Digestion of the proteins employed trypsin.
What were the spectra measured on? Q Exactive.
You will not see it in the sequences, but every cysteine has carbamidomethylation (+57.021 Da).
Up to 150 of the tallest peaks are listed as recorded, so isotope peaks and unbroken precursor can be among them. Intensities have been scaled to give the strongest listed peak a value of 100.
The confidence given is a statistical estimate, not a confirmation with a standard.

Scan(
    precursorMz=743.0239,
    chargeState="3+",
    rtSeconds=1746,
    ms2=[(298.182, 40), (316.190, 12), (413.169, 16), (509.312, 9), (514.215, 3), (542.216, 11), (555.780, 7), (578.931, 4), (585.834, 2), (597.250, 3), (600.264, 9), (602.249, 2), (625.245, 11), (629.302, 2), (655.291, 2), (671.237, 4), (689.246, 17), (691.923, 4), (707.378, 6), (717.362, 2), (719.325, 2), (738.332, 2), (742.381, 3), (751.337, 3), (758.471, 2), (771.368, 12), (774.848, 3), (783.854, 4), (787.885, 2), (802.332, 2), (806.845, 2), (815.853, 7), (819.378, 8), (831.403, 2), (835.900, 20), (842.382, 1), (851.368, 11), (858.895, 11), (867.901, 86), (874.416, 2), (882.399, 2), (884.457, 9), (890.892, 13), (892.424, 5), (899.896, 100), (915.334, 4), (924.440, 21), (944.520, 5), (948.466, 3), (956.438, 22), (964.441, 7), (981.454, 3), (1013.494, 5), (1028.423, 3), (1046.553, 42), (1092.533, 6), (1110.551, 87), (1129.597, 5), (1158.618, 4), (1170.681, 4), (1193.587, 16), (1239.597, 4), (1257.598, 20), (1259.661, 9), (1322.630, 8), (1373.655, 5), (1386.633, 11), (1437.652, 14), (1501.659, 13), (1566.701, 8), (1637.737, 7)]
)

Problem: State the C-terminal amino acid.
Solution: It is lysine (K).

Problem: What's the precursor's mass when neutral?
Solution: Computed: 2226.050 Da. Method: (m/z − 1.00728) × 3.

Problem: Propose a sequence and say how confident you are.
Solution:
1) TTILPAEDEM(ox)PEIM(ox)DSFKK (almost certain)

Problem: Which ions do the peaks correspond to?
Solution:
| m/z | ion |
|---|---|
| 298.182 | b3-H2O |
| 316.190 | b3 |
| 413.169 | PAED internal |
| 509.312 | y4 |
| 555.780 | y9++ |
| 602.249 | PEIM(ox)D internal |
| 629.302 | y10++ |
| 689.246 | PAEDEM(ox) internal |
| 707.378 | y6-CH4SO |
| 751.337 | y12++ |
| 771.368 | y6 |
| 783.854 | y13-CH4SO++ |
| 806.845 | y13-H2O++ |
| 815.853 | y13++ |
| 819.378 | y14-CH4SO++ |
| 842.382 | y14-H2O++ |
| 851.368 | y14++ |
| 867.901 | y15-CH4SO++ |
| 884.457 | y7 |
| 890.892 | y15-H2O++ |
| 899.896 | y15++ |
| 924.440 | y16-CH4SO++ |
| 956.438 | y16++ |
| 1013.494 | y8 |
| 1046.553 | y9-CH4SO |
| 1092.533 | y9-H2O |
| 1110.551 | y9 |
| 1193.587 | y10-CH4SO |
| 1239.597 | y10-H2O |
| 1257.598 | y10 |
| 1322.630 | y11-CH4SO |
| 1386.633 | y11 |
| 1437.652 | y12-CH4SO |
| 1501.659 | y12 |
| 1566.701 | y13-CH4SO |
| 1637.737 | y14-CH4SO |

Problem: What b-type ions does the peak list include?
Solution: b3.